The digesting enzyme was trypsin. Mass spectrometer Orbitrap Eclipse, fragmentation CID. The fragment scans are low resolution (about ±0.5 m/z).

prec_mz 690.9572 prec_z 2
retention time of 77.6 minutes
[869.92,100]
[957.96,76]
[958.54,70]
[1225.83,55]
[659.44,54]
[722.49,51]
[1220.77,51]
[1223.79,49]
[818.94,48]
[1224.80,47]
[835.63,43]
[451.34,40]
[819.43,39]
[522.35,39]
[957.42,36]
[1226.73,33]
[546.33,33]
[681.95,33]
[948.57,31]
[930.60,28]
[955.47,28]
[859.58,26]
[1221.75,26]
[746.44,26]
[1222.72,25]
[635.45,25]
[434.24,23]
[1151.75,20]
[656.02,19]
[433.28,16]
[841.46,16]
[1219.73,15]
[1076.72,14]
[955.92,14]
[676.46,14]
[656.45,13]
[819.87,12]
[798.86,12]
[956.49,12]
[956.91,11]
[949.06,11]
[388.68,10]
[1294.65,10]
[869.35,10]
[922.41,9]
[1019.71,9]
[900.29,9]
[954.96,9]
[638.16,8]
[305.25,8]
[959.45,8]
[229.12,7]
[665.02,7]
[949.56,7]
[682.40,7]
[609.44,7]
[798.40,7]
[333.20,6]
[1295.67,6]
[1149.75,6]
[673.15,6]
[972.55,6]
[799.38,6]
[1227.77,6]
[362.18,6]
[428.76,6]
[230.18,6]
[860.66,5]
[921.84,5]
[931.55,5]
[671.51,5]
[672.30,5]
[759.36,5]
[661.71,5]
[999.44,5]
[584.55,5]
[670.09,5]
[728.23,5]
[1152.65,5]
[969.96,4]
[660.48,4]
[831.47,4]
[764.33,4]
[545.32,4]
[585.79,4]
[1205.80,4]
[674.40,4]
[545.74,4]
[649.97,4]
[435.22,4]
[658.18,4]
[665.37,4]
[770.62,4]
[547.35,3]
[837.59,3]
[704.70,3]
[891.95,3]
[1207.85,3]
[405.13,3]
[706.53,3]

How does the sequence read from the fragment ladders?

At charge 2+, a precursor m/z of 690.9572 gives a neutral mass of 1379.900 Da.

Take water plus a proton (19.018) as the start and read the y series from the C-terminus:
y1 451.34: +432.32 = K(+304.21)
y2 522.35: +71.01 = A
y3 635.45: +113.10 = L/I
y4 722.49: +87.04 = S
y5 835.63: +113.14 = L/I
y6 948.57: +112.94 = L/I
y7 1019.71: +71.14 = A
Between the last y ion and the whole peptide (MH+): 361.20 = G with the terminal +304.21

b series, read from the N-terminus, beginning at a proton (1.007):
b1 362.18: +361.17 = G with the terminal +304.21
b2 433.28: +71.10 = A
b3 546.33: +113.05 = L/I
b4 659.44: +113.11 = L/I
b5 746.44: +87.00 = S
b6 859.58: +113.14 = L/I
b7 930.60: +71.02 = A
From the last b ion to the whole peptide (MH+, less water): 432.30 = K(+304.21)

Peptide matched to the spectrum: [TMTpro]-GALLSLAK[TMTpro], computed mass 1379.900 Da. Caveat: nothing in these steps tells L from I.

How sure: 0.99
Assigned peaks:
| m/z | ion |
|---|---|
| 362.18 | b1 |
| 433.28 | b2 |
| 434.24 | y1-NH3 |
| 435.22 | y1-NH3 isotope |
| 451.34 | y1 |
| 522.35 | y2 |
| 546.33 | b3 |
| 547.35 | b3 isotope |
| 635.45 | y3 |
| 659.44 | b4 |
| 660.48 | b4 isotope |
| 681.95 | prec-H2O++ |
| 722.49 | y4 |
| 746.44 | b5 |
| 835.63 | y5 |
| 841.46 | b6-H2O |
| 859.58 | b6 |
| 860.66 | b6 isotope |
| 930.60 | b7 |
| 948.57 | y6 |
| 1019.71 | y7 |